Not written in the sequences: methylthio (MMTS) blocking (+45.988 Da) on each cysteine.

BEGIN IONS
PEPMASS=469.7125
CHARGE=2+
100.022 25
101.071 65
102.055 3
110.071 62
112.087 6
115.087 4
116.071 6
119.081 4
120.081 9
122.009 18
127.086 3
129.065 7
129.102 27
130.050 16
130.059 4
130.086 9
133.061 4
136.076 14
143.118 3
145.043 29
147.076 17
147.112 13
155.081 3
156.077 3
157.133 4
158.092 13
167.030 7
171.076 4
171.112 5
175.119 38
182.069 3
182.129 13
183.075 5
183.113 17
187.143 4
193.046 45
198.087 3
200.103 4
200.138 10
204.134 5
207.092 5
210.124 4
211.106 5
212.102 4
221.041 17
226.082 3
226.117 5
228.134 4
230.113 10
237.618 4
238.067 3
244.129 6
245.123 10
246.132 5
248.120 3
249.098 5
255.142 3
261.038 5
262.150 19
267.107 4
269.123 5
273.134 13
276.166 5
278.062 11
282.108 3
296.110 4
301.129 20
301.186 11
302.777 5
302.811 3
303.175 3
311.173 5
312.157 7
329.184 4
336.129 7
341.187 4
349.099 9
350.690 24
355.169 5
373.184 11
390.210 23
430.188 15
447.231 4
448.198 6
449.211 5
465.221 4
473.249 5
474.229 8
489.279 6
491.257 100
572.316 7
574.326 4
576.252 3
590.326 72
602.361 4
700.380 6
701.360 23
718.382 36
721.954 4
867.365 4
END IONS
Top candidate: ACQVTQSR - high, 99%
Mods: only the fixed ones
Elemental formula: C35H63N13O13S2
Precursor mass error: -0.6 ppm
Matched intensity: 51%
Bond coverage: 6 of 7
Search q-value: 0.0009
Protein match: Dr1-associated corepressor (DRAP1, Q14919)
Protein positions: 53-60
Stretches of unproven order: A1-C2
Interpreted peaks: 101.071 -> imm Q, 112.087 -> imm R-NH3, 158.092 -> y1-NH3, 175.119 -> y1, 193.046 -> a2, 200.138 -> int. QV-CO, 212.102 -> int. TQ-H2O, 221.041 -> b2, 228.134 -> int. QV, 230.113 -> int. TQ, 237.618 -> y4-NH3++, 245.123 -> y2-NH3, 246.132 -> y4++, 262.150 -> y2, 278.062 -> int. CQ, 311.173 -> int. QVT-H2O, 329.184 -> int. QVT, 349.099 -> b3, 350.690 -> y6-H2O++, 373.184 -> y3-NH3, 390.210 -> y3, 473.249 -> y4-H2O, 474.229 -> y4-NH3, 491.257 -> y4, 572.316 -> y5-H2O, 590.326 -> y5, 700.380 -> y6-H2O, 701.360 -> y6-NH3, 718.382 -> y6

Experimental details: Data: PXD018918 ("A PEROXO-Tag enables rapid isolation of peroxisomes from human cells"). The sample was obtained from Homo sapiens. The sample: strain: HEK293T; material: whole-cell lysate; extract: none (whole-cell digest); pool: Control-PEROXO and HA-PEROXO cells combined, high pH fractionated. Peptides were produced with trypsin as the protease. Source instrument: Q Exactive HF-X.